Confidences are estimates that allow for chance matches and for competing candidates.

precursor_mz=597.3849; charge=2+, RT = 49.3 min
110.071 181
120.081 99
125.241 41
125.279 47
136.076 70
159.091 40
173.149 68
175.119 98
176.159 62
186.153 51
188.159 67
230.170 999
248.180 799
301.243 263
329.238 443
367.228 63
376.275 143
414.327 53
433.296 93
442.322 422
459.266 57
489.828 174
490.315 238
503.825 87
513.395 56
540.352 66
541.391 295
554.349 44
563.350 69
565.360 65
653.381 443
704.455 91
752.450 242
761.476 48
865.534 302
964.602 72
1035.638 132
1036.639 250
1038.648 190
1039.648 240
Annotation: 230.170: cleaved tag, 329.238: b1, 653.381: y4, 442.322: b2, 865.534: y6, 541.391: b3, 301.243: a1, 752.450: y5, 490.315: y3, 376.275: y1, 433.296: y2, 704.455: b4, 136.076: Y immonium, 513.395: a3, 414.327: a2, 761.476: b5
Putative peptide: [TMT6plex]-VLVYGGK[TMT6plex]
ID confidence: near certain, 99%
Modifications: a TMT 6/10/11-plex tag on the N-terminus and a TMT 6/10/11-plex tag on K7
Backbone bonds with an ion: 6 of 6
Species: Gadus morhua
Neutral mass: 1192.755 Da
Residues whose order the peaks leave open: none

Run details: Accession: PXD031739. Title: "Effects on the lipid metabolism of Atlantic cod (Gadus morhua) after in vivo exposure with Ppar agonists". Sample organism: Gadus morhua. Sample conditions: material: liver. The peptides result from digestion with trypsin. Tandem mass spectra were obtained on Q Exactive by means of HCD fragmentation.